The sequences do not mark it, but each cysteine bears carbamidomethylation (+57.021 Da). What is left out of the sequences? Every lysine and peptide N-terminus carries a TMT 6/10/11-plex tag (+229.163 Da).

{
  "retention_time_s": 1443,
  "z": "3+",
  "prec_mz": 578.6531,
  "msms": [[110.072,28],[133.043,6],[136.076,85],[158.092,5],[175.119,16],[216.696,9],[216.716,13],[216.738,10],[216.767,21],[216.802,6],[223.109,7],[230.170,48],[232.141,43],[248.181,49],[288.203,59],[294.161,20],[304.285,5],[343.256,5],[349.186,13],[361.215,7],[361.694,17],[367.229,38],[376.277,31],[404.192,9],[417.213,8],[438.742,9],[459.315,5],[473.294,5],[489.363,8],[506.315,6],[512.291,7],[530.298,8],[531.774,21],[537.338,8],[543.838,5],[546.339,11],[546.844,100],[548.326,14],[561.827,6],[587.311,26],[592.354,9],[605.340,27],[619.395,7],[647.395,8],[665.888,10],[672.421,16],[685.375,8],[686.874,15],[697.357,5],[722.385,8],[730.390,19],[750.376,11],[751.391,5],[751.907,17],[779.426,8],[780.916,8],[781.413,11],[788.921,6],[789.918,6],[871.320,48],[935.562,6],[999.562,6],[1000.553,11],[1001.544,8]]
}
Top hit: TIIN(+0.98)ADKDGDGR
Probability correct: 0.40
Close rivals: nothing close
Measured neutral mass: 1732.937 Da
Fragment ions: 158.092 = y1-NH3 | 175.119 = y1 | 230.170 = intact tag | 232.141 = y2 | 404.192 = y4 | 438.742 = y6(2+) | 531.774 = y8(2+) | 665.888 = b8(2+) | 672.421 = b4 | 751.907 = b10(2+)

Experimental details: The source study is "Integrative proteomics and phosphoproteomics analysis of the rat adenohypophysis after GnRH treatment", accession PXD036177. Sampled organism(s): Rattus norvegicus. Sample conditions: material: adenohypophysis; multiplexed conditions: negative control and GnRH (gonadorelin) treated. Proteolysis was carried out with trypsin. Mass spectrometer: Q Exactive HF. Fragmentation method: HCD.